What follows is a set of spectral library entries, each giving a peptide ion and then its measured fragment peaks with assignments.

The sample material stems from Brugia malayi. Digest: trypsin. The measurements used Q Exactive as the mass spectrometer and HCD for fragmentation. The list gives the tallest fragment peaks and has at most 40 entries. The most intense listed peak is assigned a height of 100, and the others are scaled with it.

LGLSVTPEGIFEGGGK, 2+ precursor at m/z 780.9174
119.716: 6 | 120.080: 42 "imm(F)" | 129.102: 11 "y1-H2O" | 136.075: 9 | 141.102: 7 | 143.117: 23 "a2" | 147.112: 11 "y1" | 159.112: 13 | 171.112: 13 "b2" | 183.112: 6 "internal LS-H2O" |
187.070: 6 "internal EG" | 187.143: 6 | 199.107: 9 "internal TP" | 201.122: 22 "internal LS" | 225.465: 7 | 227.101: 11 "internal PE" | 230.341: 7 | 240.133: 10 "internal GLS-H2O" | 258.143: 11 "internal GLS" | 282.179: 7 |
283.138: 6 | 284.122: 29 "internal PEG" | 288.153: 7 "internal SVT" | 317.726: 7 | 318.175: 28 "y4" | 339.200: 28 | 369.211: 7 | 429.207: 8 "y5-H2O" | 440.247: 13 | 447.216: 10 "y5" |
526.230: 6 | 594.285: 28 "y6" | 634.822: 7 | 764.389: 21 "y8" | 787.349: 7 | 990.481: 100 "y10" | 1031.526: 7 | 1091.530: 57 "y11" | 1187.242: 8 | 1435.068: 8
Confidence: 95%

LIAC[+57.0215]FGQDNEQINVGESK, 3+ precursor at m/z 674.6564
101.071: 23 "imm(Q)" | 102.055: 22 "imm(E)" | 110.071: 13 | 120.081: 63 "imm(F)" | 129.066: 17 | 129.102: 45 "y1-H2O" | 130.086: 18 "y1-NH3" | 133.043: 16 "imm(C(cam))" | 136.075: 15 | 147.112: 25 "y1" |
175.118: 9 | 186.087: 10 "internal GQ" | 186.123: 22 "internal NV-CO" | 187.071: 14 "internal GE" | 197.128: 13 | 199.180: 100 "a2" | 214.118: 19 "internal NV" | 215.048: 10 | 216.134: 14 "y2-H2O" | 226.081: 11 |
227.175: 54 "b2" | 228.134: 15 "internal IN" | 232.074: 26 "internal AC[+57.0215]" | 234.144: 59 "y2" | 244.092: 12 "internal QD" | 245.076: 9 | 280.110: 19 | 288.133: 9 | 298.212: 17 "b3" | 345.176: 14 "y3-H2O" |
420.208: 58 "y4" | 458.242: 15 "b4" | 519.276: 27 "y5" | 605.309: 9 "b5" | 633.318: 61 "y6" | 690.348: 11 | 746.402: 43 "y7" | 803.433: 11 | 815.471: 9 | 874.462: 21 "y8"
Confidence: 99%

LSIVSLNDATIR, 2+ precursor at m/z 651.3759
102.055: 4 | 110.071: 4 | 120.081: 13 | 130.065: 4 | 136.076: 10 | 147.113: 4 | 173.128: 37 "a2" | 175.118: 21 "y1" | 183.113: 6 "b2-H2O" | 185.164: 11 "internal IV-CO" |
199.180: 24 | 201.123: 38 "b2" | 213.159: 4 "internal IV" | 215.139: 6 "internal TI" | 227.175: 36 | 230.077: 4 "internal ND" | 243.133: 15 | 271.175: 5 "y2-NH3" | 282.180: 5 "internal SIV-H2O" | 288.203: 5 "y2" |
293.112: 10 | 296.196: 40 "b3-H2O" | 300.191: 5 "internal SIV" | 314.207: 14 "b3" | 340.258: 4 | 385.280: 10 "a4" | 413.275: 6 "b4" | 460.287: 30 "y4" | 470.305: 6 | 551.315: 11 "y10 2+" |
575.314: 5 "y5" | 689.355: 29 "y6" | 766.332: 4 | 777.781: 4 | 802.436: 15 "y7" | 872.448: 4 "y8-NH3" | 889.471: 100 "y8" | 988.541: 60 "y9" | 1101.623: 3 "y10" | 1108.857: 4
Confidence: 99%

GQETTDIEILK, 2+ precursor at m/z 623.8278
110.071: 7 | 116.016: 9 | 120.081: 7 | 129.066: 11 | 129.102: 7 "y1-H2O" | 130.086: 7 "y1-NH3" | 133.043: 22 | 136.075: 30 | 141.065: 6 | 147.112: 10 "y1" |
152.034: 10 | 155.117: 10 | 158.092: 8 "a2" | 161.038: 22 | 169.060: 19 "b2-NH3" | 175.118: 19 | 186.087: 22 "b2" | 201.105: 16 | 201.123: 7 | 217.081: 10 |
228.116: 6 | 229.100: 17 | 243.133: 6 | 245.076: 12 | 246.126: 100 | 249.159: 7 | 260.196: 7 "y2" | 274.121: 11 | 321.155: 8 | 338.181: 9 |
360.103: 13 | 389.147: 6 | 451.265: 6 | 614.327: 22 | 729.354: 11 | 831.479: 8 "y7" | 858.396: 13 | 932.528: 10 "y8" | 973.423: 58 | 1061.570: 13 "y9"
Confidence: 99%